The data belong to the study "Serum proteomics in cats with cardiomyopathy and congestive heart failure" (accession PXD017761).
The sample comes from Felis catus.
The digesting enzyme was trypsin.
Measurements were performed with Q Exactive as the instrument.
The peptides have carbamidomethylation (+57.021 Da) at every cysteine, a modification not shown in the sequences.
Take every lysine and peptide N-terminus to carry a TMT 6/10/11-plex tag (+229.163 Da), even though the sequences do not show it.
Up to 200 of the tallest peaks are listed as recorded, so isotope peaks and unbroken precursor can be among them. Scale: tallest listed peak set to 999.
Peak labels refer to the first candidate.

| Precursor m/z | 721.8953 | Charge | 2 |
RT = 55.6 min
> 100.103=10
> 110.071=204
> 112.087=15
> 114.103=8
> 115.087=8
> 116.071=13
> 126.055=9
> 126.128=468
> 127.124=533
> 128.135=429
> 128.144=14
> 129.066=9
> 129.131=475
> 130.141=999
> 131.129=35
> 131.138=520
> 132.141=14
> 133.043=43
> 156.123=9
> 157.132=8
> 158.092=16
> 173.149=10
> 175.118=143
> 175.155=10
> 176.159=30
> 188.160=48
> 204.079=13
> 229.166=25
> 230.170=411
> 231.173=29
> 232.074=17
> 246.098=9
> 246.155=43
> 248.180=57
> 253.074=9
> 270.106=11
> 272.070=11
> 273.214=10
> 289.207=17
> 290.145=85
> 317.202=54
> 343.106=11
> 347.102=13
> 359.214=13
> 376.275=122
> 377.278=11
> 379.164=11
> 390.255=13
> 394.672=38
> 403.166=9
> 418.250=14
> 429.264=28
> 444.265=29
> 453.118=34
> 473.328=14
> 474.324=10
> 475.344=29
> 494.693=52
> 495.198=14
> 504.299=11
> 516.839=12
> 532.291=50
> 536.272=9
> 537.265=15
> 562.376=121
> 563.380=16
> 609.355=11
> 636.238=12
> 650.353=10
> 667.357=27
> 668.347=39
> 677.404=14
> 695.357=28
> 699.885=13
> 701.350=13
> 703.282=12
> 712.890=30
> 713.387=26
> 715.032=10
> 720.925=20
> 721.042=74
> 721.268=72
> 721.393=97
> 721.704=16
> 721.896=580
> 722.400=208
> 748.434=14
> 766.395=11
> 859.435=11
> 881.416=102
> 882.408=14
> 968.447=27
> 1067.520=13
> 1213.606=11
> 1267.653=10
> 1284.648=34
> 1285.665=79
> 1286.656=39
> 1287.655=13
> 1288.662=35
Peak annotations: 376.275: y1 +K | 475.344: y2 +V | 562.376: y3 +S | 677.404: y4 +D | 748.434: y5 +A | 532.291: b4 | 695.357: b5 +Y | 766.395: b6 +A | 881.416: b7 +D | 968.447: b8 +S | 1067.520: b9 +V | 504.299: a4 | 667.357: a5 | 712.890: p-H2O++ | 721.896: p++ | 230.170: tag ion | 126.128: reporter ion | 127.124: reporter ion | 128.135: reporter ion | 129.131: reporter ion | 130.141: reporter ion | 131.138: reporter ion | 132.141: reporter ion 13C | 231.173: tag ion 13C | 377.278: y1 13C | 563.380: y3 13C | 713.387: p-H2O++ 13C | 722.400: p++ 13C
Potential peptides: {"GSTGYADSVK": "very high, 98%"}
Modified residues: only the fixed ones
Theoretical neutral mass: 1441.7819 Da
Precursor mass error: -4.0 ppm
Bond coverage: 6 of 9
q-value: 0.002
Neutral mass: 1441.776 Da